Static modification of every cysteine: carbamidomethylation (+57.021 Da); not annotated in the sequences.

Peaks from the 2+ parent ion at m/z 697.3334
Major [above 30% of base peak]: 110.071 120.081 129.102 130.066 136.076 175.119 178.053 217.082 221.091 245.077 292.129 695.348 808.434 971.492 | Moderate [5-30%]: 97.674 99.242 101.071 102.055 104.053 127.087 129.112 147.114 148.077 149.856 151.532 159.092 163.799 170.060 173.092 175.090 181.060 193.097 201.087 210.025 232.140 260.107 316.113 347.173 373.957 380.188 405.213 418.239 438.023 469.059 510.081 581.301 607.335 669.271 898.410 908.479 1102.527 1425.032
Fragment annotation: y1 at 175.119 | y2 at 232.140 | y4 at 418.239 | y5 at 581.301 | y6 at 695.348 | y7 at 808.434 | y8 at 971.492 | y9 at 1102.527 | b2 at 221.091 | b3 at 292.129 | a2 at 193.097 | internal GAM at 260.107 | imm M at 104.053 | imm R at 129.112 | imm Y at 136.076
Candidates:
1. YGAMYLNYSVGR [99%]
Explained intensity: 47% | Protein: Treble clef zinc finger domain-containing protein (LtaPh_1803400, A0A640KEX0) | Taxon: Leishmania tarentolae

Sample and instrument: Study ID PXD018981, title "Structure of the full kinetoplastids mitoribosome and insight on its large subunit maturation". Organisms in this study: Leishmania tarentolae and Trypanosoma cruzi cruzi. The protein sample was treated with trypsin for digestion. For these measurements the instrument was Q Exactive and fragmentation was done by HCD.